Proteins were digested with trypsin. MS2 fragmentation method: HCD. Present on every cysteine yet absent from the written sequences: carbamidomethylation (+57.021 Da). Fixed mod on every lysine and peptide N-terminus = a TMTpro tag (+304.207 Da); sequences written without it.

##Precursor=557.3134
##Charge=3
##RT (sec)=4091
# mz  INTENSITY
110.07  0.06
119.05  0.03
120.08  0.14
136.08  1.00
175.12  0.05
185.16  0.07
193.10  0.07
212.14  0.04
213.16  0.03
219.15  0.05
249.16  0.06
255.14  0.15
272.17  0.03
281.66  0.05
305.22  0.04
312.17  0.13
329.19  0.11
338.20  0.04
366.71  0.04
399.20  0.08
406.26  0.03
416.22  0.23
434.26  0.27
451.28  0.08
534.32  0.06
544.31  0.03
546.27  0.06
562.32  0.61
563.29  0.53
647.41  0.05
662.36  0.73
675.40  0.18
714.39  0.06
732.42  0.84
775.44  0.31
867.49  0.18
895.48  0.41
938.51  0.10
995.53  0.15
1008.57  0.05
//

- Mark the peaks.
  y1 +R (175.12), y2 +P (272.17), y3 +G (329.19), y4 +S (416.22), y5 +F (563.29), y6 +V (662.36), y7 +I (775.44), y8 +Y (938.51), y9 +G (995.53), b1 +E (434.26), b2 +Q (562.32), b3 +L (675.40), b4 +G (732.42), b5 +Y (895.48), b6 +I (1008.57), y2-NH3 (255.14), y3-NH3 (312.17), y4-NH3 (399.20), y5-NH3 (546.27), b2-H2O (544.31), a1 (406.26), a2 (534.32), a3 (647.41), a5 (867.49), int IV-CO (185.16), int IV (213.16), imm. F (120.08), imm. Y (136.08), whole tag (305.22)

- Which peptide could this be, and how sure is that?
  - EQLGYIVFSGPR | almost certain, 99%

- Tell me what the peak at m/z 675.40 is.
  The peak at m/z 675.40 comes from b3, that is, the first 3 residues (EQL), charge 1+.

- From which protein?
  Insulin-degrading enzyme (IDE, P14735), residues 827 to 838.

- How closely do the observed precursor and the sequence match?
  Taking 557.3126 as the calculated m/z, the error equals +1.4 ppm.